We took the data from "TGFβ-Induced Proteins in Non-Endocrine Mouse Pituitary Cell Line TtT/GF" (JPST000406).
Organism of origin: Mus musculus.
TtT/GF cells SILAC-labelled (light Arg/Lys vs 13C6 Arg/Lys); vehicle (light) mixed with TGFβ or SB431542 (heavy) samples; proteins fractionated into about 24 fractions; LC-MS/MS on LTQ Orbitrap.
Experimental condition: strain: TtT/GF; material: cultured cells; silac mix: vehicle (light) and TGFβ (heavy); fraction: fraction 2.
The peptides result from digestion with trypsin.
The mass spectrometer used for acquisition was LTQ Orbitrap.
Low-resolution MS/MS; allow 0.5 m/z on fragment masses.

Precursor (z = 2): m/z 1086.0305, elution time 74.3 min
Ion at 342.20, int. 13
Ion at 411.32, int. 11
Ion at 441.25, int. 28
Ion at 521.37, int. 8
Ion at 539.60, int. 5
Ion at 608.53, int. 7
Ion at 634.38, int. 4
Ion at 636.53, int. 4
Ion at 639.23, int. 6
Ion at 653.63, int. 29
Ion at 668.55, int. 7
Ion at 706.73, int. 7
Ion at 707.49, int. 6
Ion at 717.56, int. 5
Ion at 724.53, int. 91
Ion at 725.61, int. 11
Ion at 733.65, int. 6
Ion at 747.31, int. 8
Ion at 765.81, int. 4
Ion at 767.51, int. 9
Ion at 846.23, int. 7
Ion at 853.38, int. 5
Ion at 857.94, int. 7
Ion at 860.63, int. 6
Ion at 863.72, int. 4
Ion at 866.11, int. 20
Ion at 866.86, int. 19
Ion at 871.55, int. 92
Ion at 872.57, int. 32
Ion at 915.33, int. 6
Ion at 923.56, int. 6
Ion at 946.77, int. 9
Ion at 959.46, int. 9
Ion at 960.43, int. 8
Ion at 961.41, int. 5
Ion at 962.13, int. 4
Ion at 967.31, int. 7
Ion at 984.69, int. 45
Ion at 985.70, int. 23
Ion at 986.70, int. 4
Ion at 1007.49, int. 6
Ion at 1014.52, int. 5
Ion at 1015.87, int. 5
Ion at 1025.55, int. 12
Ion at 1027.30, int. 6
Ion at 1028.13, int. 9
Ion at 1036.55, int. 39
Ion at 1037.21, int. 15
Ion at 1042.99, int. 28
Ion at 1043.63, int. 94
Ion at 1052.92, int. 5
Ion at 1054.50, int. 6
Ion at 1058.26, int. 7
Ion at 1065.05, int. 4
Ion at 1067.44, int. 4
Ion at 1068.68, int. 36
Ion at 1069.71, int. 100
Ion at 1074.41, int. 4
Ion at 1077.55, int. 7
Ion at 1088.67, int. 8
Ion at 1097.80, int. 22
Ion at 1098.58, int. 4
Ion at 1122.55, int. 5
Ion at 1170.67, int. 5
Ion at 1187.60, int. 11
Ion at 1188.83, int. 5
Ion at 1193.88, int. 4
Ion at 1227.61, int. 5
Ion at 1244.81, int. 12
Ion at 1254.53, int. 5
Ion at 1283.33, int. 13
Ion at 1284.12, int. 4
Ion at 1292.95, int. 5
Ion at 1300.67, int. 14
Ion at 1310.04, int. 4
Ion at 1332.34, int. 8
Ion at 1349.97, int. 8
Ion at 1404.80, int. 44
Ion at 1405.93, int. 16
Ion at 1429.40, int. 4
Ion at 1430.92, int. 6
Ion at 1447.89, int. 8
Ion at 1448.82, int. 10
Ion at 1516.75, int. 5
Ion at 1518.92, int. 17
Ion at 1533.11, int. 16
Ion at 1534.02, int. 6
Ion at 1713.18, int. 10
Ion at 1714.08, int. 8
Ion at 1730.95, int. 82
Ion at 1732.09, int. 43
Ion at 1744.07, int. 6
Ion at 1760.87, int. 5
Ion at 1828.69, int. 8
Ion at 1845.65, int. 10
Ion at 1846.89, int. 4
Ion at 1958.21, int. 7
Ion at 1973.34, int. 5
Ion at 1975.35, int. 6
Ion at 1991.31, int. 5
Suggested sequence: VPEDPTQC(cam)FLLFANQTER(+6) (confident)
PTMs: carbamidomethylation on C8 and a heavy SILAC label on R18 | Molecular formula: C89[13C]6H145N25O31S | Backbone bonds with an ion: 13 of 17 | Protein match: NADH-cytochrome b5 reductase 1 (Cyb5r1, Q9DB73) | Protein positions: 201-218 | Observed mass: 2170.046 Da
Explained peaks: 411.32 y3, 539.60 y4, 653.63 y5, 724.53 y6, 871.55 y7, 984.69 y8, 1097.80 y9, 1244.81 y10, 1404.80 y11, 1533.11 y12, 1730.95 y14, 866.11 y14++, 923.56 y15++, 1036.55 y17++, 441.25 b4, 767.51 b7, 1074.41 b9, 1187.60 b10, 1300.67 b11, 1447.89 b12, 1518.92 b13, 1760.87 b15, 636.53 y5-NH3, 1170.67 b10-NH3, 1430.92 b12-NH3, 1744.07 b15-NH3, 725.61 y6 isotope, 872.57 y7 isotope, 985.70 y8 isotope, 1405.93 y11 isotope, 1534.02 y12 isotope, 1732.09 y14 isotope